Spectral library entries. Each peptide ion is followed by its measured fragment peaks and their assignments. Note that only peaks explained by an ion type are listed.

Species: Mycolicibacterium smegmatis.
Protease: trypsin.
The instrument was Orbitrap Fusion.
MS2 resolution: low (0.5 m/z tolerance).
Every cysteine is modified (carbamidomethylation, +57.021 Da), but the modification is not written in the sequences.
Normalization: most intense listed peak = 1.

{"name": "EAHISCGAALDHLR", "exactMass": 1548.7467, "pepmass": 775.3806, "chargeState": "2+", "mz_values": [158.1,175.1,320.1,338.2,423.3,425.2,451.2,538.3,666.4,675.5,711.2,724.4,766.2,852.5,1012.5,1099.5,1100.5,1212.6,1213.6], "intensity_values": [0.07,0.28,0.26,1.00,0.09,0.37,0.16,0.09,0.08,0.20,0.08,0.08,0.18,0.16,0.26,0.83,0.28,0.30,0.11], "ann": ["y1-NH3","y1","b3-H2O","b3","a4","y3","b4","b5","y12-H2O²⁺","y12²⁺","y13²⁺","y6","precursor-H2O²⁺","y8","y9","y10","y10 M+1","y11","y11 M+1"]}
Confidence in the match: very strong

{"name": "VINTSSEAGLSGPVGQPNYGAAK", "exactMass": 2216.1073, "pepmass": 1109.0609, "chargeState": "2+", "mz_values": [129.2,185.2,213.2,272.2,327.3,346.2,428.3,509.3,614.3,703.3,720.4,721.3,842.4,905.5,955.6,972.5,1101.5,1158.6,1245.6,1246.7,1415.7], "intensity_values": [0.14,0.20,0.20,0.11,0.13,0.18,0.11,0.18,0.10,0.10,1.00,0.50,0.08,0.20,0.08,0.09,0.13,0.17,0.20,0.13,0.08], "ann": ["y1-H2O","a2","b2","y3-NH3","b3","y4","b4","y5","y13-H2O²⁺","y7-NH3 or a7","y7","y7 M+1","b9-NH3","y9","b10-NH3","b10","y11","y12","y13","y13 M+1","y15"]}
Confidence in the match: very strong

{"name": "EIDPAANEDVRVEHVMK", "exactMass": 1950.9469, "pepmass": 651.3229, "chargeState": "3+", "mz_values": [129.1,147.2,215.1,225.1,278.1,377.3,499.5,526.0,678.7,714.0,749.6,798.1,855.6], "intensity_values": [0.33,0.21,1.00,0.41,0.38,0.17,0.42,0.16,0.20,0.40,0.53,0.70,0.19], "ann": ["y1-H2O","y1","a2","b2-H2O","y2","y3","y8²⁺","b14³⁺ or b5","y11²⁺","y12²⁺","y13²⁺","y14²⁺","y15²⁺"]}
Confidence in the match: very strong

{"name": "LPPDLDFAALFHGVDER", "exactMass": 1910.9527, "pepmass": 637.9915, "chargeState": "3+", "mz_values": [120.2,175.2,183.1,211.2,304.3,326.2,356.7,423.2,518.3,567.9,575.3,576.3,600.7,631.6,712.3,713.4,745.7,803.0,851.8,859.5,860.4,940.5,972.5,973.5,1043.6,1044.5,1114.6,1115.6,1261.7], "intensity_values": [0.11,0.18,0.45,0.18,1.00,0.15,0.21,0.11,0.10,0.12,0.48,0.11,0.34,0.10,0.37,0.15,0.10,0.12,0.24,0.38,0.16,0.10,0.23,0.11,0.21,0.13,0.19,0.12,0.12], "ann": ["imm(F)","y1","a2","b2","y2","b6²⁺","y6²⁺","b4","y4","y15³⁺","y5","y5 M+1","b11²⁺ or y16³⁺","y11²⁺","y6","y6 M+1","y13²⁺","y14²⁺","y15²⁺","y7","y7 M+1","b9","y8","y8 M+1","y9","y9 M+1","y10","y10 M+1","y11"]}
Confidence in the match: very strong

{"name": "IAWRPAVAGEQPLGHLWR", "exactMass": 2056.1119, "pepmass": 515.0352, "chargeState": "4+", "mz_values": [157.2,159.1,175.1,185.1,361.2,439.7,474.2,611.4,668.4,669.3,695.4,781.5,782.5,878.5,879.5], "intensity_values": [0.35,0.14,0.14,0.37,0.11,0.29,0.17,0.18,0.49,0.18,0.15,0.20,0.10,1.00,0.48], "ann": ["a2 or y1-H2O","imm(W)","y1","b2","y2","y7²⁺","y3","y4","y5","y5 M+1","b6 or b13²⁺","y6","y6 M+1","y7","y7 M+1"]}
Confidence in the match: very strong